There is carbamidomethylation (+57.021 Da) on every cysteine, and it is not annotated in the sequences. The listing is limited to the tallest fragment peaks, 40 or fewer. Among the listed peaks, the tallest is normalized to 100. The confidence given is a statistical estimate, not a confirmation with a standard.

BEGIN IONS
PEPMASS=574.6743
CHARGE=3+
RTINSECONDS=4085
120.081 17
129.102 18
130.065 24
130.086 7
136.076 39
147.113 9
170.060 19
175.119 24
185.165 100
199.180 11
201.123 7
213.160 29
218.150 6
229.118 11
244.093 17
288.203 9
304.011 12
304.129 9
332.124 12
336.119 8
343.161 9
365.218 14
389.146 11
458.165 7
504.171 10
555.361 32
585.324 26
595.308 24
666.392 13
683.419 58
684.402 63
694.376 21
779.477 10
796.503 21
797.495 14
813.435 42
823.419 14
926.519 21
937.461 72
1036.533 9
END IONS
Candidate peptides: {"KEVEVVEIIQAT[-18.0106]IIR": "fairly confident"}
Mods: dehydration on T12
Mass error: -4.4 ppm
Bonds covered: 7 of 14
From protein: Major vault protein (MVP, Q14764)
Residues the ladder does not order: K1-V5, V6-E7, A11-I13
Fragment assignments: y1 = 175.12 | y2 = 288.20 | y5 = 555.36 | b5 = 585.32 | y6 = 683.42 | y7-NH3 = 779.48 | y7 = 796.50 | b7 = 813.44 | b8 = 926.52

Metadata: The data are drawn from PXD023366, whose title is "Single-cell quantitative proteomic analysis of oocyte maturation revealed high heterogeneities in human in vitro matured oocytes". In terms of species, the sample is from Homo sapiens. The protease used was trypsin. The spectra come from Q Exactive HF, and fragmentation was by HCD.